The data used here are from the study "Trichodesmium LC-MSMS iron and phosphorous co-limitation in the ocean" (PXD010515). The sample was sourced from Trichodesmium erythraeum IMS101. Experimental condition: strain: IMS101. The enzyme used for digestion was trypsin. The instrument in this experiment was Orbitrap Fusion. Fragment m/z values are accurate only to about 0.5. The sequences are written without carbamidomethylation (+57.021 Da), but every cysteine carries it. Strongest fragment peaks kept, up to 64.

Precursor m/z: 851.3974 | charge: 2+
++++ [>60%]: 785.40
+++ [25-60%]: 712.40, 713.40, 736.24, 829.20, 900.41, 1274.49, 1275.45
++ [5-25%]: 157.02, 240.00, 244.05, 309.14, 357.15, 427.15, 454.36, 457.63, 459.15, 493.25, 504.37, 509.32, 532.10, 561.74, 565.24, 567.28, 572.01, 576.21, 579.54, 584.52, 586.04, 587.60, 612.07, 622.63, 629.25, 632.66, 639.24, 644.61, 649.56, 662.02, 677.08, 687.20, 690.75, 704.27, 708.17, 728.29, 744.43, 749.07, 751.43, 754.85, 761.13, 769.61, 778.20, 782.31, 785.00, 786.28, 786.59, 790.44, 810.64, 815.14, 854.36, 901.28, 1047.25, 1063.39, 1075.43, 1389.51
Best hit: AIQDPNYN[Deamidated]GYYINR (0.98)
PTMs: deamidation on N8; Molecular formula: C76H108N20O25; Monoisotopic mass: 1700.7794 Da; Backbone bonds with an ion: 7 of 13; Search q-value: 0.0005; Protein: Glycosyl transferase, family 2 (Tery_3434, Q10YZ7); Location: 103-116; Species: Trichodesmium erythraeum
Annotated peaks: 785.40 -> y6, 1274.49 -> y10, 900.41 -> y7, 1275.45 -> y10 isotope, 1063.39 -> y8, 901.28 -> y7 isotope, 786.28 -> y6 isotope, 157.02 -> a2 or y1-18, 1389.51 -> y11, 639.24 -> b6, 565.24 -> y4, 728.29 -> y5, 532.10 -> y8^2